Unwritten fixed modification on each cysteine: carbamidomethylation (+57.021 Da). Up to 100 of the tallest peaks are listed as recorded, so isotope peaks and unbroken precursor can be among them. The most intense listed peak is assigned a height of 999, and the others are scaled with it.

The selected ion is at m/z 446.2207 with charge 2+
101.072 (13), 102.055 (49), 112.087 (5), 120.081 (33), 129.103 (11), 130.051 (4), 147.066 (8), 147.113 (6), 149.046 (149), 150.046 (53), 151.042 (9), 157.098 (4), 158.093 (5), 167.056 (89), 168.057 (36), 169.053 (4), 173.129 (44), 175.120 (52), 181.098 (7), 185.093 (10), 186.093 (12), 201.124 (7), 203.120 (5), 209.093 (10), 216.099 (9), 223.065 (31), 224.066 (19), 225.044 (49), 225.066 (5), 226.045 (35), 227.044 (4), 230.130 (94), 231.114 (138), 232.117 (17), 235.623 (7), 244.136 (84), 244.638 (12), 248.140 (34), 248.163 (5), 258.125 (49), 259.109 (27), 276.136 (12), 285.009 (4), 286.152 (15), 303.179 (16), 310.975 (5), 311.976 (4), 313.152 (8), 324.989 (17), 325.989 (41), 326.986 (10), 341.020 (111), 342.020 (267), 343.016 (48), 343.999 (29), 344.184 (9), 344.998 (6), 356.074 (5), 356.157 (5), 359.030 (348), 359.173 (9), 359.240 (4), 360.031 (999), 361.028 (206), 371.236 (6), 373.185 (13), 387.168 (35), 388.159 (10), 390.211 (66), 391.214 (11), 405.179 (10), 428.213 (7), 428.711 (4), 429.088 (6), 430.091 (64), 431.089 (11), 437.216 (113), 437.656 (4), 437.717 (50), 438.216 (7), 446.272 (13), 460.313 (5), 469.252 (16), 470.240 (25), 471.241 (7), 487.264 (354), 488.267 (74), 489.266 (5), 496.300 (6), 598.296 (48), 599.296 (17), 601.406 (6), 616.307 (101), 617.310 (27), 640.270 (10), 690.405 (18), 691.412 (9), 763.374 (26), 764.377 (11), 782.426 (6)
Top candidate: QFEPSQR
Reliability: high, 99%
Alternative assignments: none
PTMs: none | Precursor error: +2.5 ppm | Bond coverage: 6 of 6 | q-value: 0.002 | Source protein: ATP-dependent RNA helicase A (DHX9, Q08211) | Location: 317-323 | Taxon: Homo sapiens | Cleavage: one end was not made by the enzyme
Interpreted peaks: a1+ = 101.072, immonium E = 102.055, immonium R-NH3 = 112.087, immonium F = 120.081, y1-NH3+ = 158.093, y1+ = 175.120, y4-NH3++ = 235.623, y4++ = 244.136, y4++ iso1 = 244.638, a2+ = 248.140, b2-H2O+ = 258.125, b2-NH3+ = 259.109, b2+ = 276.136, y2-NH3+ = 286.152, y2+ = 303.179, int. PSQ = 313.152, y3-NH3+ = 373.185, b3-H2O+ = 387.168, y3+ = 390.211, y3+ iso1 = 391.214, b3+ = 405.179, precursor-H2O++ = 437.216, precursor-H2O++ iso1 = 437.717, precursor-H2O++ iso2 = 438.216, y4-H2O+ = 469.252, y4-NH3+ = 470.240, y4-NH3+ iso1 = 471.241, y4+ = 487.264, y4+ iso1 = 488.267, y4+ iso2 = 489.266, y5-H2O+ = 598.296, y5-H2O+ iso1 = 599.296, y5+ = 616.307, y5+ iso1 = 617.310, y6+ = 763.374, y6+ iso1 = 764.377

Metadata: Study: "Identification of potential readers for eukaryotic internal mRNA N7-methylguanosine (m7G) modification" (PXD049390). Species: Homo sapiens. Sample details: strain: HepG2; material: cell lysate; extract: biotinylated RNA probe streptavidin pull-down; fraction: gel band 03. The digest was prepared with trypsin. MS instrument: Orbitrap Fusion Lumos.